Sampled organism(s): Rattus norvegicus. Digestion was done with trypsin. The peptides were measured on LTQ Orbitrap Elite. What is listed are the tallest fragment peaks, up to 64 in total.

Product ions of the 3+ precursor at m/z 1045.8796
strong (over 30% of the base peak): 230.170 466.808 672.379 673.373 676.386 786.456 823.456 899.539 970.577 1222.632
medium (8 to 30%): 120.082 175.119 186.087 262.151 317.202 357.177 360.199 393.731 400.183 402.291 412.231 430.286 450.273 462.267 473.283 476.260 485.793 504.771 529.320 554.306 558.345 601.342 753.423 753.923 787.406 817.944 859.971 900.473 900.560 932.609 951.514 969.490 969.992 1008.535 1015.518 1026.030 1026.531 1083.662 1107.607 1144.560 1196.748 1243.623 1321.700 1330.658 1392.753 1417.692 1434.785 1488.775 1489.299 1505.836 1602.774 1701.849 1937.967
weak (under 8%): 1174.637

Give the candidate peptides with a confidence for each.
(tmt)-VAEFFQGVDVIVNASSVEDIDAGAIGQR (99%)

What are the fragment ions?
120.082 is imm F | 175.119 is y1 | 230.170 is cleaved tag | 357.177 is int. IDAG | 360.199 is y3 | 400.183 is int. QGVD | 473.283 is y4 | 529.320 is b3 | 601.342 is y6 | 672.379 is y7 | 676.386 is b4 | 787.406 is y8 | 823.456 is b5 | 951.514 is b6 | 1008.535 is b7 | 1015.518 is y10 | 1107.607 is b8 | 1144.560 is y11 | 1222.632 is b9 | 1243.623 is y12 | 1321.700 is b10 | 1330.658 is y13 | 1417.692 is y14 | 1434.785 is b11 | 1602.774 is y16 | 1701.849 is y17

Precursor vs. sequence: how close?
The deviation from the calculated m/z of 1045.8768 is +2.6 ppm.

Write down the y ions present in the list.
y1, y3, y4, y6, y7, y8, y10, y11, y12, y13, y14, y16 and y17.

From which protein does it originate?
Drebrin (Dbn1, Q07266), residues 105 to 132.

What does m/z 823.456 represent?
The peak at m/z 823.456 is b5: the first 5 residues (VAEFF), charge 1+.